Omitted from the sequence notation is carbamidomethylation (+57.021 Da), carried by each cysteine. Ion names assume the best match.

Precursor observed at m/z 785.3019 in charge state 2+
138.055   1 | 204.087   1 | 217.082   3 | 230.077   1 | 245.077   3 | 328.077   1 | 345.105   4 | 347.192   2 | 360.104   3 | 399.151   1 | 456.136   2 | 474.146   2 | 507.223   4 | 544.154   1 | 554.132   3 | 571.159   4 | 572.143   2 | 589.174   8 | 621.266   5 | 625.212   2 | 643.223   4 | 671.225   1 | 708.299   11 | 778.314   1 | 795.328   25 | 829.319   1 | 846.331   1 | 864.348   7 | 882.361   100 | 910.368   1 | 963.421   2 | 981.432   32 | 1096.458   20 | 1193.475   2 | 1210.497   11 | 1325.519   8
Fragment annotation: [(882.361, "y_8"), (981.432, "y_9"), (795.328, "y_7"), (1096.458, "y_10"), (708.299, "y_6"), (1210.497, "y_11"), (1325.519, "y_12"), (589.174, "b_5"), (864.348, "y_8-H2O"), (621.266, "y_5"), (571.159, "b_5-H2O"), (345.105, "DND internal"), (507.223, "y_4"), (245.077, "b_2"), (217.082, "a_2"), (360.104, "b_3"), (572.143, "b_5-NH3"), (1193.475, "y_11-NH3"), (963.421, "y_9-H2O"), (456.136, "b_4-H2O"), (347.192, "y_3"), (474.146, "b_4"), (230.077, "DN internal")]
Assignment: DQ(+0.98)DNDVSSSNCAEK [high, 95%]
Mods: deamidation on Q2; Precursor error: -0.3 ppm; Intensity explained: 93%; Backbone bonds with an ion: 10 of 13; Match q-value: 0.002; Protein: Ficolin-1 (FCN1, O00602); Protein positions: 260-273; Order taken from the database: D1-Q2, A12-K14

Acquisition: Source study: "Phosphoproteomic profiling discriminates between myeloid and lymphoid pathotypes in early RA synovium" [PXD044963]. The sample was taken from Homo sapiens. The sample: material: synovial tissue biopsy; clinical group: rheumatoid arthritis, lymphoid pathotype; treatment: none (treatment-naive); extract: total proteome. Proteolytic enzyme: trypsin. Source instrument: Q Exactive.